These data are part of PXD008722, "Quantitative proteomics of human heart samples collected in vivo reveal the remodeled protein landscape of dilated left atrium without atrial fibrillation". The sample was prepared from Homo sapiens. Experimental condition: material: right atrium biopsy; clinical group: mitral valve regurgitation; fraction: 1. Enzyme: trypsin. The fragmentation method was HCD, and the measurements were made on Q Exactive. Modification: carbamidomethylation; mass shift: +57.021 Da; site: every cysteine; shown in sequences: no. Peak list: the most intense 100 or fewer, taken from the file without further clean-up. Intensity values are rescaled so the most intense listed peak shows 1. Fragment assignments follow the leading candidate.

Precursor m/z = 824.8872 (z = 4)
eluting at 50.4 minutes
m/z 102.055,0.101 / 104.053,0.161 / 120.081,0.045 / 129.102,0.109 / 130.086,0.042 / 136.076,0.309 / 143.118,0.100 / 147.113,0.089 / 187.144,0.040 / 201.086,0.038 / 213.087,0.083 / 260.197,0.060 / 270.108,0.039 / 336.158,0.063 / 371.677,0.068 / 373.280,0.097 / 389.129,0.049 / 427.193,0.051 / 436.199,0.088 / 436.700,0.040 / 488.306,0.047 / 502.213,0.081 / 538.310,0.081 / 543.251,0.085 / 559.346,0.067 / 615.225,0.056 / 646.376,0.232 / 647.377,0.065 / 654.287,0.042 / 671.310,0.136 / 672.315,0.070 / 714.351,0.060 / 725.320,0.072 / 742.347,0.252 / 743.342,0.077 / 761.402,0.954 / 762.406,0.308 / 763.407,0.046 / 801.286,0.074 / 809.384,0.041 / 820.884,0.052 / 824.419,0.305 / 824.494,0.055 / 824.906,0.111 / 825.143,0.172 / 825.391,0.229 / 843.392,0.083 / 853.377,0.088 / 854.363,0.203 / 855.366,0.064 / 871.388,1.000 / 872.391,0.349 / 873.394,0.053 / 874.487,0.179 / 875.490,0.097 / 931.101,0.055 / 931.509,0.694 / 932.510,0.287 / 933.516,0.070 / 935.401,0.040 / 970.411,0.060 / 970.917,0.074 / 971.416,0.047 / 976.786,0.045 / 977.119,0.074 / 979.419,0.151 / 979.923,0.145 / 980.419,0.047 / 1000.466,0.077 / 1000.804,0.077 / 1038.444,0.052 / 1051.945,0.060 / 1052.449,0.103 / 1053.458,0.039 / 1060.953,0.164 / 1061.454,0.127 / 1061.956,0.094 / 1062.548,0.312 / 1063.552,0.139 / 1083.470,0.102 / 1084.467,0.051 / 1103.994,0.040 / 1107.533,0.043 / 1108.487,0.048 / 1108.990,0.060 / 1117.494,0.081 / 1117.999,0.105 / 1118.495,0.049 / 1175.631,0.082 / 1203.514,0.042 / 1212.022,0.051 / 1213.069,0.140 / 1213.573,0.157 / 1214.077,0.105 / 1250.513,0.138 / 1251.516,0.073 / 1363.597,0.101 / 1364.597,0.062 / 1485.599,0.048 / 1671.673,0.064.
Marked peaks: 147.113 is y1, 260.197 is y2, 1107.533 is y21²⁺, 809.384 is y23³⁺, 543.251 is b4, 671.310 is b5, 336.158 is b5²⁺, 742.347 is b6, 371.677 is b6²⁺, 871.388 is b7, 436.199 is b7²⁺, 1083.470 is b9, 129.102 is y1-H2O, 130.086 is y1-NH3, 654.287 is b5-NH3, 725.320 is b6-NH3, 853.377 is b7-H2O, 854.363 is b7-NH3, 427.193 is b7-H2O²⁺, 714.351 is a6, 843.392 is a7, 270.108 is internal-PDG, 102.055 is E immonium, 104.053 is M immonium, 136.076 is Y immonium, 436.700 is b7²⁺ M+1, 672.315 is b5 M+1, 855.366 is b7-NH3 M+1, 872.391 is b7 M+1, 873.394 is b7 M+2, 1084.467 is b9 M+1
Top hit: QREEQAEPDGTEVADKAGYLM[+15.9949]GLNSAEMLK
Posterior probability: 85%
Modified residues: oxidation on M21
Precursor error: -4.2 ppm
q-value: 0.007
Taxon: Homo sapiens